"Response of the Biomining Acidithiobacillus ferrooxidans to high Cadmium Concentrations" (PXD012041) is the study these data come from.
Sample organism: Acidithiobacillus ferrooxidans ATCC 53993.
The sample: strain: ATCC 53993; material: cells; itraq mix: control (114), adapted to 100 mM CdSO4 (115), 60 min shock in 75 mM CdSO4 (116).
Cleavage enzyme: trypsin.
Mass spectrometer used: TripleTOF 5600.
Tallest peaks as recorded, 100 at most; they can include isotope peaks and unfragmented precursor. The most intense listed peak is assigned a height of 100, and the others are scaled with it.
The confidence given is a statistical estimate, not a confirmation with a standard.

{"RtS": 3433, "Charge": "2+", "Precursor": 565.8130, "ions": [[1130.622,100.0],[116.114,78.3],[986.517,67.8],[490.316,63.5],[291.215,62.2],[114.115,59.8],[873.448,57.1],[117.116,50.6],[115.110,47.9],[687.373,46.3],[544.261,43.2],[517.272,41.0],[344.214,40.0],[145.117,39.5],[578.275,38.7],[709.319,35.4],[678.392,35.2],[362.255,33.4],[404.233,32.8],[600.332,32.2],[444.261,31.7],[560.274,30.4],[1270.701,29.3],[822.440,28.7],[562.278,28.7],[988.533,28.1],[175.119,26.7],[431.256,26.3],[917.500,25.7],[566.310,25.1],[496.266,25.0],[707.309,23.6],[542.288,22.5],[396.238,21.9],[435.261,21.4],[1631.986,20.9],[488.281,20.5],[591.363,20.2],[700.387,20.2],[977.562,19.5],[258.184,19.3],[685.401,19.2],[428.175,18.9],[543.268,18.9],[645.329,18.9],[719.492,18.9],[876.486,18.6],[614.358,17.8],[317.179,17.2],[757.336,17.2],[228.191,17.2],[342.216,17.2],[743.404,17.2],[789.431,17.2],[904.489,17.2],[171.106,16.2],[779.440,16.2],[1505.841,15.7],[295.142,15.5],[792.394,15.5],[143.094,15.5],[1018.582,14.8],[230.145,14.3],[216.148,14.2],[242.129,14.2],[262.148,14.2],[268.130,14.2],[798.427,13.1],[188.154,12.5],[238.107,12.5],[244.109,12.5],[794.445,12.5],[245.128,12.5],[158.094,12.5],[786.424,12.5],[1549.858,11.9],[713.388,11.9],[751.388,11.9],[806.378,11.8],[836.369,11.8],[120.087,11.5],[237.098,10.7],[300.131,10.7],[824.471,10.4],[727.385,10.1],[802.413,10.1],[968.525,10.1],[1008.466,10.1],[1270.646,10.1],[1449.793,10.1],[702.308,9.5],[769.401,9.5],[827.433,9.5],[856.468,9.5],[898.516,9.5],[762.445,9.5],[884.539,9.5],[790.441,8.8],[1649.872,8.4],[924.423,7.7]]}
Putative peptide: [iTRAQ4plex]-IADGLAAAER
Estimated confidence: 0.90
Close rivals: nothing close
Modifications: an iTRAQ 4-plex tag on the N-terminus; Elemental formula: C45[13C]3H83N14[15N]O16; Precursor mass error: -8.7 ppm; Cleavages seen: 6 of 9; Protein: ATP synthase subunit b (atpF, B5ER46); Protein positions: 43-52; Taxon: Acidithiobacillus ferrooxidans; Order not shown by the fragments: G4-L5, A7-E9
Ion assignments:
| m/z | ion |
|---|---|
| 114.115 | tag reporter |
| 115.110 | tag reporter |
| 116.114 | tag reporter |
| 117.116 | tag reporter |
| 158.094 | y1-NH3 |
| 175.119 | y1 |
| 444.261 | b3 |
| 517.272 | y5 |
| 614.358 | b5 |
| 685.401 | b6 |
| 687.373 | y7 |
| 802.413 | y8 |
| 873.448 | y9 |
| 1130.622 | parent |